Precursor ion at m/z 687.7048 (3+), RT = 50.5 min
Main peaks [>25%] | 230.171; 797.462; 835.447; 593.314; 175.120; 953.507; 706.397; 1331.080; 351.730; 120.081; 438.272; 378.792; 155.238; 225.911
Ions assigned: 175.120 (y1 +R), 797.462 (y7), 593.314 (b3 +[+229.1629]-FES), 706.397 (b4 +L), 835.447 (b5 +E), 438.272 (internal PVLQ), 120.081 (immonium F), 230.171 (tag ion)
Leading candidate: [+229.1629]-FESLELC[+57.0215]RPVLQQGR
ID confidence: probable, 90%
Next best: none
Mods: a TMT 6/10/11-plex tag on the N-terminus and carbamidomethylation on C7 | Mass error: -5.5 ppm | Share of listed intensity explained: 72% | Bond coverage: 5 of 14 | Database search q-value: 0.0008 | Measured neutral mass: 2060.093 Da

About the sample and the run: The sample under study is from Danio rerio. Experimental condition: material: testis; time: 21 days exposure. The sample was digested using trypsin. The instrument was Q Exactive.